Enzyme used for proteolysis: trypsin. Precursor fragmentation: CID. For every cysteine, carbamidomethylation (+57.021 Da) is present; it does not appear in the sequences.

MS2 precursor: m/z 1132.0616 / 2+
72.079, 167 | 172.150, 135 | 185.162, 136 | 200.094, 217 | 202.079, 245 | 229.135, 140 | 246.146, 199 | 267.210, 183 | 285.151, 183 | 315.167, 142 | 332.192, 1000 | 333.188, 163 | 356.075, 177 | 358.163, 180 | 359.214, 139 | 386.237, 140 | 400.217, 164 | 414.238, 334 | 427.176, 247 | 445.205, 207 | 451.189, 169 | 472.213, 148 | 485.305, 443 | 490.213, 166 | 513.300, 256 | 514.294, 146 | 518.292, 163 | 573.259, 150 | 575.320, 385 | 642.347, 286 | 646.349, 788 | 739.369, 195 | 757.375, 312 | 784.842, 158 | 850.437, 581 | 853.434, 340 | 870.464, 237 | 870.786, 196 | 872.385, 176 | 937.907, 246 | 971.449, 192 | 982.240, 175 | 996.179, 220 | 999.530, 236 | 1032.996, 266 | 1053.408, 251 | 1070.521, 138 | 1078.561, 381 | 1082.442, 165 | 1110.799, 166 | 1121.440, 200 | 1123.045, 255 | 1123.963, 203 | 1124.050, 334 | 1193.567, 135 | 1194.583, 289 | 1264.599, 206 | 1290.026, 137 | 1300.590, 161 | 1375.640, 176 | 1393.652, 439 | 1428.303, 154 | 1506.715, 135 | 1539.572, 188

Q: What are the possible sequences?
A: VVSNLEDIEADDLGFAGSVGQK
Reliability: 0.99
Not ruled out: none close

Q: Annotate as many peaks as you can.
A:
72.079 V immonium
315.167 y3-NH3
332.192 y3
400.217 b4
414.238 y4-NH3
485.305 a5
513.300 b5
518.292 y5
575.320 y6
642.347 b6
646.349 y7
739.369 b7-H2O
757.375 b7
850.437 y9
853.434 b8-NH3
870.464 b8
1032.996 y20^2
1070.521 b10
1078.561 y11
1123.045 precursor-H2O^2
1193.567 y12
1264.599 y13
1300.590 b12
1375.640 y14-H2O
1393.652 y14
1506.715 y15

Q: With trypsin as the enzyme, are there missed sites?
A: The peptide contains none.

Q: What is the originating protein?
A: Thermosome, alpha subunit (thsA, I3R0X3), residues 330 to 351 (shared; other genes: 1).

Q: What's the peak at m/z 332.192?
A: The signal at m/z 332.192 corresponds to y3, namely the last 3 residues (GQK), charge 1+.